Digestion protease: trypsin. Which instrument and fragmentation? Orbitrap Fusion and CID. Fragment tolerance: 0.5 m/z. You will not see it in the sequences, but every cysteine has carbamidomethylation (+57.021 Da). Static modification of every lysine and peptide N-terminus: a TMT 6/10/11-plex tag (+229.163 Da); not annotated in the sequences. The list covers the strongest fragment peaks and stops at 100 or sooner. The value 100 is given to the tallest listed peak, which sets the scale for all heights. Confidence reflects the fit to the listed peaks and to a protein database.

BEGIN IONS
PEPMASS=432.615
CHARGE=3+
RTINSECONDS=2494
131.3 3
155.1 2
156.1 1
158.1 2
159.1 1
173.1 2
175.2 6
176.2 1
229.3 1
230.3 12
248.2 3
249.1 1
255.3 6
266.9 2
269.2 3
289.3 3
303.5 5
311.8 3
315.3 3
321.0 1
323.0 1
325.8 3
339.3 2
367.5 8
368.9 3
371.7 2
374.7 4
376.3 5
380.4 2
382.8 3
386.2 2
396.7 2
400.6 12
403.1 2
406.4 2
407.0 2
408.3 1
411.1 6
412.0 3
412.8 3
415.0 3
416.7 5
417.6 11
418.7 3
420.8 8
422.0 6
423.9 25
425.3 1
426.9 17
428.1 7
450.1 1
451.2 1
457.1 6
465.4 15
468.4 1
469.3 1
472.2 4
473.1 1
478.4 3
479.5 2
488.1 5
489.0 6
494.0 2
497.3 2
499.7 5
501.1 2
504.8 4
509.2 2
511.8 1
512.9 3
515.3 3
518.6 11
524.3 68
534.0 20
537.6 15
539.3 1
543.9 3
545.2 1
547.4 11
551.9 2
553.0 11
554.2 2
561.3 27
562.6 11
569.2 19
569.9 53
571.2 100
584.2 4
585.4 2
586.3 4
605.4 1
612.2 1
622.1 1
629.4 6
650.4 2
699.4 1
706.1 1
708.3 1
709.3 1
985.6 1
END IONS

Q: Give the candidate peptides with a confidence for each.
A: HGLLNKR
Probability: 0.95

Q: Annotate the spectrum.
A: 561.3 b6++, 426.9 p-H2O+++, 465.4 y6++, 537.6 b3, 367.5 b1, 175.2 y1, 382.8 b5++, 325.8 b4++

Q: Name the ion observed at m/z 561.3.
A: The signal at m/z 561.3 corresponds to b6++, namely the first 6 residues (HGLLNK), charge 2+.